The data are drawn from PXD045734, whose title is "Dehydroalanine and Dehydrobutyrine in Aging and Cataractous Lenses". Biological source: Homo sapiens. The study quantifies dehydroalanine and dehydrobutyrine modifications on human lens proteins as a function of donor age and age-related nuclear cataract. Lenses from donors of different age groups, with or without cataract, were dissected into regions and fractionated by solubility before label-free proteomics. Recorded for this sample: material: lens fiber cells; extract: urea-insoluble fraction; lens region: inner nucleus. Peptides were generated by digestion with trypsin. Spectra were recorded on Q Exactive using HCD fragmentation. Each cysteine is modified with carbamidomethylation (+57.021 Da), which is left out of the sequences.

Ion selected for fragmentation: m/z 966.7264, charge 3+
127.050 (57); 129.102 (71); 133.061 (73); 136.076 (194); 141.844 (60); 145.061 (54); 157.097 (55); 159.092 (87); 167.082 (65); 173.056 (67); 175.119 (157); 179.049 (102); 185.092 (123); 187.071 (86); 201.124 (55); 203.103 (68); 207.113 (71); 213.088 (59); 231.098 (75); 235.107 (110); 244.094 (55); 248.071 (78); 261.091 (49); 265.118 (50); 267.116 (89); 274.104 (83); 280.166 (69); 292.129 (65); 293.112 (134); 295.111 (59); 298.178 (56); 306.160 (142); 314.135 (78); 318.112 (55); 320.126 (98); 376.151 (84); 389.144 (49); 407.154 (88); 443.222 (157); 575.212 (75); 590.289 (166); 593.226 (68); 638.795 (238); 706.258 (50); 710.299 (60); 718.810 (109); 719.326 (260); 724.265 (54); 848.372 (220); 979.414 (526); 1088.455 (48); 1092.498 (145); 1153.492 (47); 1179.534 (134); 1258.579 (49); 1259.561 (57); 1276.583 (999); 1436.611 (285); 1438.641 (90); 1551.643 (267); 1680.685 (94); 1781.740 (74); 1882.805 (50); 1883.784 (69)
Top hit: GDFSGQ[Deamidated]MYETTEDCPSIMEQ[Deamidated]FHMR (65%); or GDFSGQMYETTEDCPSIMEQ[Deamidated]FHMR via the M+1 peak (30%)
The extra dalton could be deamidation or an isotope peak.
Protein match: Gamma-crystallin S (CRYGS, P22914) | Protein positions: 102-125 | Protein's organism: Homo sapiens | Measured neutral mass: 2897.157 Da
Peak annotations (top candidate): 136.08 = immonium Y, 145.06 = a2, 157.10 = internal PS-CO, 167.08 = internal PS-H2O, 173.06 = b2, 175.12 = y1, 185.09 = internal PS, 187.07 = internal GQ[Deamidated], 201.12 = internal SI, 203.10 = internal TT, 207.11 = internal FS-CO, 213.09 = internal ET-H2O, 231.10 = internal ET, 235.11 = internal FS, 261.09 = internal Q[Deamidated]M, 265.12 = internal YE-CO, 267.12 = internal MY-CO, 274.10 = internal SGQ[Deamidated], 280.17 = internal PSI-H2O, 292.13 = a3, 293.11 = internal YE, 295.11 = internal MY, 298.18 = internal PSI, 306.16 = y2, 318.11 = internal GQ[Deamidated]M, 320.13 = b3, 389.14 = b4-H2O, 407.15 = b4, 443.22 = y3, 575.21 = b6-H2O, 590.29 = y4, 593.23 = b6, 638.80 = y10(2+), 706.26 = b7-H2O, 710.30 = y11-NH3(2+), 718.81 = y11(2+), 719.33 = y5, 724.27 = b7, 848.37 = y6, 979.41 = y7, 1092.50 = y8, 1179.53 = y9, 1258.58 = y10-H2O, 1259.56 = y10-NH3, 1276.58 = y10, 1436.61 = y11, 1551.64 = y12, 1680.69 = y13, 1781.74 = y14